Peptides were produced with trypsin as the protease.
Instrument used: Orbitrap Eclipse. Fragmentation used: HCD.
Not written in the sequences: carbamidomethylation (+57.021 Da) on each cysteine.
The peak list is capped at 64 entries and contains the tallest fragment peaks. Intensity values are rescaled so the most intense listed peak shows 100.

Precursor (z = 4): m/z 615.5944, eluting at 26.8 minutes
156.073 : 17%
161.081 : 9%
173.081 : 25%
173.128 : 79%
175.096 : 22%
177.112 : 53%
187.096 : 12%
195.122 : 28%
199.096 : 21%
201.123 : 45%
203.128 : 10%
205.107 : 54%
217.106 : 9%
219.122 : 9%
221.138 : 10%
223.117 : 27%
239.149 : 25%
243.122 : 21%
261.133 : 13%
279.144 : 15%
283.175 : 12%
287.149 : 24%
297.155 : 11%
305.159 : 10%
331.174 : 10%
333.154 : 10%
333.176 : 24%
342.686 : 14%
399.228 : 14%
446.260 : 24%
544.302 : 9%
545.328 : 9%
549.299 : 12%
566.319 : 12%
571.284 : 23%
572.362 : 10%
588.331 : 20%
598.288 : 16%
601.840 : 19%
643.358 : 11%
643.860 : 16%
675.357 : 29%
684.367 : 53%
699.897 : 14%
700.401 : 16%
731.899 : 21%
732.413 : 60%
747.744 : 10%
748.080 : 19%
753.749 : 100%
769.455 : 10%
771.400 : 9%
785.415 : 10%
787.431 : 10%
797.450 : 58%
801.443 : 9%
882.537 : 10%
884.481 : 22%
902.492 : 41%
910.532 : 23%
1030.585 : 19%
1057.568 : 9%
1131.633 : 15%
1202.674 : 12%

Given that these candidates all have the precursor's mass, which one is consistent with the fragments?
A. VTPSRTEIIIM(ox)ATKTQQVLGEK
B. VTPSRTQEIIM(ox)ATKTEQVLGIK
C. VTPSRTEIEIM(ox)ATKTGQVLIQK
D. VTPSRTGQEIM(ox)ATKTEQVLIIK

(A)
b and y ions matched to peaks: 17 for A, 3 for B, 5 for C and 3 for D.

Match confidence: 99%
What each peak is: 333.176: y3+ +GEK, 446.260: y4+ +L, 545.328: y5+ +V, 801.443: y7+ +QQ, 902.492: y8+ +T, 1030.585: y9+ +K, 1131.633: y10+ +T, 566.319: y10++, 1202.674: y11+ +A, 601.840: y11++, 675.357: y12++ +M(ox), 731.899: y13++ +I, 753.749: y20+++, 787.431: y21+++ +T, 201.123: b2+ +VT, 771.400: b7+, 884.481: b8+ +I, 643.358: y12-CH4SO++, 699.897: y13-CH4SO++, 173.128: a2+, 571.284: int PSRTE, 684.367: int PSRTEI, 643.860: y12-CH4SO++ isotope, 700.401: y13-CH4SO++ isotope